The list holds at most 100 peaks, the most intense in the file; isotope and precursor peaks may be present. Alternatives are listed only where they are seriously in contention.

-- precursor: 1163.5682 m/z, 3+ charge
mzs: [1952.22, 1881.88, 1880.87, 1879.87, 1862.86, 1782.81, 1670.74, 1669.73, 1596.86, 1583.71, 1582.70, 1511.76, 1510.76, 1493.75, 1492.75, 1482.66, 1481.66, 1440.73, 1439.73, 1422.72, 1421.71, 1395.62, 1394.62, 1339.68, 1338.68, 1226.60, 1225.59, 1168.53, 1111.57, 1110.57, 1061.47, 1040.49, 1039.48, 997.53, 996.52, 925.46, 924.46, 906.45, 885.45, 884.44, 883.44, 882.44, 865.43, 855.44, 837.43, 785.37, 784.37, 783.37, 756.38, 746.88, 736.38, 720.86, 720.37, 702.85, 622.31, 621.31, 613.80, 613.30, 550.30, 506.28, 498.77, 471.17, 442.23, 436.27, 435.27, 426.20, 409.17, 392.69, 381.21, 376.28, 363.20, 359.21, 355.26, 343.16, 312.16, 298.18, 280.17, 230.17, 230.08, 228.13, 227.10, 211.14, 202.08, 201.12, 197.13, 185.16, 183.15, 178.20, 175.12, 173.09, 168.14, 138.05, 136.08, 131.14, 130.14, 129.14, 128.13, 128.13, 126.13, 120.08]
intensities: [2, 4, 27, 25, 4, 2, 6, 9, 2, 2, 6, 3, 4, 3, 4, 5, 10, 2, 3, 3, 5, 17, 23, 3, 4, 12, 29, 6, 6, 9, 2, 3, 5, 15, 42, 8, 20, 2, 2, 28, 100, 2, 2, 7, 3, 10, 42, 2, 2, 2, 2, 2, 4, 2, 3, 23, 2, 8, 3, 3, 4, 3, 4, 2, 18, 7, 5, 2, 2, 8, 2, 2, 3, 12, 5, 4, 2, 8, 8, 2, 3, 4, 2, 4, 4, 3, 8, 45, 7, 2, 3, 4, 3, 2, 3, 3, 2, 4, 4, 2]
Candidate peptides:
- [TMT6plex]-EFDYVINDLTAVPISTSPEEDSTWDFLR | 0.99
Precursor error: -1.3 ppm
Explained intensity: 84%
Cleavages seen: 25 of 27
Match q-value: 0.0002
Protein: Spermine synthase (Sms, P97355)
Species: Mus musculus
Neutral mass: 3487.683 Da
Annotation: imm F 120.08, reporter 126.13, reporter 128.13, reporter 128.13, reporter 129.14, reporter 130.14, reporter 131.14, imm Y 136.08, internal TA 173.09, y(1) 175.12, internal PI-CO 183.15, internal VP 197.13, internal IS 201.12, internal ND-CO 202.08, internal PI 211.14, internal PE 227.10, internal IN 228.13, internal ND 230.08, whole tag 230.17, internal PIS-H2O 280.17, internal PIS 298.18, internal IND 343.16, b(1) 359.21, y(3) 435.27, y(3) M+1 436.27, internal PEED 471.17, b(2) 506.28, y(4) 550.30, b(3) 621.31, b(3) M+1 622.31, y(5) 736.38, a(4) 756.38, b(4) 784.37, b(4) M+1 785.37, y(6) 837.43, a(5) 855.44, b(5)-H2O 865.43, b(5) 883.44, b(5) M+1 884.44, b(5) M+2 885.45, y(7)-H2O 906.45, y(7) 924.46, y(7) M+1 925.46, b(6) 996.52, b(6) M+1 997.53, y(8) 1039.48, y(8) M+1 1040.49, b(7) 1110.57, b(7) M+1 1111.57, y(9) 1168.53, b(8) 1225.59, b(8) M+1 1226.60, b(9) 1338.68, b(9) M+1 1339.68, y(11) 1394.62, y(11) M+1 1395.62, b(10)-H2O 1421.71, b(10)-H2O M+1 1422.72, b(10) 1439.73, b(10) M+1 1440.73, y(12) 1481.66, y(12) M+1 1482.66, b(11)-H2O 1492.75, b(11)-H2O M+1 1493.75, b(11) 1510.76, b(11) M+1 1511.76, y(13) 1582.70, y(13) M+1 1583.71, y(14) 1669.73, y(14) M+1 1670.74, y(15) 1782.81, y(16)-NH3 1862.86, y(16) 1879.87, y(16) M+1 1880.87, y(16) M+2 1881.88

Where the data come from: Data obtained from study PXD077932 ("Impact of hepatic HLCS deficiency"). The sample is from Mus musculus. Sample conditions: run type: fraction series; material: liver; genotype: Hlcs floxed; time: 24 h fasted; tmt mix: eGFP-injected control and iCre-injected Hlcs liver knockout; fraction: 1. Digested with trypsin. Fragmentation: HCD; instrument: Orbitrap Fusion Lumos.